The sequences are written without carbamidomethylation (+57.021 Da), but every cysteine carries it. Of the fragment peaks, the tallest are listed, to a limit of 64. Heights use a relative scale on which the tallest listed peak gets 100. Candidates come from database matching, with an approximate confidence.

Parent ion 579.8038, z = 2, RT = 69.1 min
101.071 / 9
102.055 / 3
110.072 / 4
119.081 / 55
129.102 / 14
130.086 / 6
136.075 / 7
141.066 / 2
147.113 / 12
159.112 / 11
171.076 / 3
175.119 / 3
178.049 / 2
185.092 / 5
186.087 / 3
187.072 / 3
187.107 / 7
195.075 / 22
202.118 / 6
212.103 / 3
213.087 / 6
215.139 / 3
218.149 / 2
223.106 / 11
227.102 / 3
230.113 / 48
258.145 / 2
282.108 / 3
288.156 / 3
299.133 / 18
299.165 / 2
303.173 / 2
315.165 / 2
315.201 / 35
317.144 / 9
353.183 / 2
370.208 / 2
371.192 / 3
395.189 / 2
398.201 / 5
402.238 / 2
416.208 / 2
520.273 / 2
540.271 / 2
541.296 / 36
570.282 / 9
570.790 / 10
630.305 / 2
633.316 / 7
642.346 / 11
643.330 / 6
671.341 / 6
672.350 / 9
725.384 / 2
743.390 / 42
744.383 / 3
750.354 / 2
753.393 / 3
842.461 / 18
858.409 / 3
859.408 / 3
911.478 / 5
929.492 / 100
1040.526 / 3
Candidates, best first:
- TQSVTTPEPAK (99%)
Chemical formula: C49H83N13O19
Mass error: +0.2 ppm
Cleavages seen: 8 of 10
Protein: Breast carcinoma-amplified sequence 1 (BCAS1, O75363)
Residues: 349-359
Taxon: Homo sapiens
Stretches of unproven order: T1-Q2, P7-E8
Peak labels: {"immonium Q": 101.071, "immonium E": 102.055, "y1-H2O": 129.102, "y1-NH3": 130.086, "y1": 147.113, "internal SV-CO": 159.112, "internal SV": 187.107, "a2": 202.118, "b2-H2O": 212.103, "b2-NH3": 213.087, "y2": 218.149, "internal PE": 227.102, "b2": 230.113, "internal SVT": 288.156, "b3-H2O": 299.133, "internal QSV": 315.165, "y3": 315.201, "b3": 317.144, "internal PEPA": 395.189, "b4-H2O": 398.201, "y10-H2O++": 520.273, "y5": 541.296, "y6": 642.346, "y7-H2O": 725.384, "y7": 743.390, "y8": 842.461, "y9-H2O": 911.478, "y9": 929.492, "y10-NH3": 1040.526}

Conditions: Sample origin: Homo sapiens. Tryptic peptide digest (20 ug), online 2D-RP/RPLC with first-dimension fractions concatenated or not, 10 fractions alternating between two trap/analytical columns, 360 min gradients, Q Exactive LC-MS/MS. Experimental condition: fraction: 03. Fragmentation mode: HCD.